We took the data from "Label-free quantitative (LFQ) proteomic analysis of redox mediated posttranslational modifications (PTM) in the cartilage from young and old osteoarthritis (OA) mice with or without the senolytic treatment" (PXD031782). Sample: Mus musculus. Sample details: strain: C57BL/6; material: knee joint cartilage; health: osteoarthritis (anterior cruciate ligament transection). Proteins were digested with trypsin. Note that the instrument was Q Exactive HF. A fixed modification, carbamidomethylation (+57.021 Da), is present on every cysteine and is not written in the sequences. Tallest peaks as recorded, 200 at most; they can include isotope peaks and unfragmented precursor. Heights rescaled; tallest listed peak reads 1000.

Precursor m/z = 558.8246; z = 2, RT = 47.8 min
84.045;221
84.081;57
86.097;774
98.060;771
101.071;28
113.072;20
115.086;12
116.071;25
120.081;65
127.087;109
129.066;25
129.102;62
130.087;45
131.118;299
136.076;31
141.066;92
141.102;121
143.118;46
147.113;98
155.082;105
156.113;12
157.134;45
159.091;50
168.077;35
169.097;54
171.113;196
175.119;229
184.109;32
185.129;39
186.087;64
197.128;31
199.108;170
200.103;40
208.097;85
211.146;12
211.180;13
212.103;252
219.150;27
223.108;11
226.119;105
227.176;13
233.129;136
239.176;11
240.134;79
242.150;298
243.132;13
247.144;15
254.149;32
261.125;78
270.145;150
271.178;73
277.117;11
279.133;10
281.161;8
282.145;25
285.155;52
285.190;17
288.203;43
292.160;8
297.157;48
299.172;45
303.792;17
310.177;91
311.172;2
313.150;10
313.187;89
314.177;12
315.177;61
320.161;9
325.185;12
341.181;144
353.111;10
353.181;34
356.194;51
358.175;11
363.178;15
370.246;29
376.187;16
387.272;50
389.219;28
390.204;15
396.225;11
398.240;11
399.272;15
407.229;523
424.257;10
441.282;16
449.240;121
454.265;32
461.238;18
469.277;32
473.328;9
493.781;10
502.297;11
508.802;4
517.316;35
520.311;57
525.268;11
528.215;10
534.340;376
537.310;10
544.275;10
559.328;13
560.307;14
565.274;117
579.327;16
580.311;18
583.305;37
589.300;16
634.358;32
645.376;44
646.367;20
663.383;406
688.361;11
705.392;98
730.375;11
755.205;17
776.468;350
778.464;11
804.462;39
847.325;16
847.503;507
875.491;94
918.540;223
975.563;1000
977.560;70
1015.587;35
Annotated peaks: y1 +K (147.113); y2 +Y (310.177); y3 +P (407.229); y4 +L (520.311); y5 +N (634.358); y6 +A (705.392); y7 +V (804.462); y8 +A (875.491); b2 +LQ (242.150); b3 +A (313.187); y1-H2O (129.102); y1-NH3 (130.087); y3-H2O (389.219); y3-NH3 (390.204); y6-NH3 (688.361); b6-H2O (579.327); b6-NH3 (580.311); a3 (285.190); int(VAN) (285.155); int(QAV) (299.172); int(NLP) (325.185); int(AVAN) (356.194); int(ANLP) (396.225); int(VANL) (398.240); imm Q-NH3 (84.045); imm K-NH3 (84.081); imm L/I (86.097); imm Q (101.071); imm Y (136.076)
Best hit: LQAVANLPYK, high
Mods: none | Bond coverage: 8 of 9 | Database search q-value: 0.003 | Neutral mass: 1115.635 Da | Order not shown by the fragments: L1-Q2